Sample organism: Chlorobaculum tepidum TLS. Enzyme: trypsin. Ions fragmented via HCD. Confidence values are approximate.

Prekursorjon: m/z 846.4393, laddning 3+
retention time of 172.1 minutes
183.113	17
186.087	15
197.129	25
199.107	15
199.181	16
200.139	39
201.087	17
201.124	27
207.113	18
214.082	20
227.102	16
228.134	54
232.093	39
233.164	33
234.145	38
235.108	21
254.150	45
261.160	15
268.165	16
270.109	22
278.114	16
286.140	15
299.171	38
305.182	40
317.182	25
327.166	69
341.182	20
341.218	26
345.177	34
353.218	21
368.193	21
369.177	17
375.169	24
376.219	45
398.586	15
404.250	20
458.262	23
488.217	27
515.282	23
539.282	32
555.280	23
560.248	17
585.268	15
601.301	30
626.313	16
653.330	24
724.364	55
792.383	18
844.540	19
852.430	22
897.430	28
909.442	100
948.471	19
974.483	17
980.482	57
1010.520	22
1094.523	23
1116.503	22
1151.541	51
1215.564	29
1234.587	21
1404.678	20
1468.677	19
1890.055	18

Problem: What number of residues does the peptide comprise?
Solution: It contains 26 residues.

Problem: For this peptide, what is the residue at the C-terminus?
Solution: Lysine, symbol K.

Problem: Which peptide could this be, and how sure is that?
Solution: SGSIINIASIIGLM[Oxidation]GNAGQANYAASK
Est. probability: 0.99
Next best: n/a

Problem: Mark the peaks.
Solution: 909.442 [y9], 327.166 [y6^2+], 980.482 [y10], 724.364 [y7], 228.134 [IN internal], 1151.541 [y12], 376.219 [y4], 305.182 [y3], 200.139 [IN-CO internal], 232.093 [b3], 299.171 [NIA internal], 234.145 [y2], 345.177 [b4], 539.282 [y5], 201.124 [SI internal], 341.218 [IIN internal], 317.182 [a4], 653.330 [y6], 375.169 [GLM[Oxidation]G internal], 458.262 [b5], 555.280 [b6-NH3], 1094.523 [y11], 1234.587 [y13-CH4SO], 235.108 [YA internal], 1404.678 [y15-CH4SO], 214.082 [b3-H2O], 1468.677 [y15], 207.113 [YA-CO internal], 183.113 [SI-H2O internal], 278.114 [NY internal], 186.087 [NA internal]

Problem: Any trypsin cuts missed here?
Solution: No site was missed.

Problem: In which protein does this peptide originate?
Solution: 3-oxoacyl-[acyl-carrier-protein] reductase (fabG, Q8KAP0), residues 132 to 157.

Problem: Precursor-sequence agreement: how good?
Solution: The m/z calculates to 846.4391, so the error is +0.2 ppm.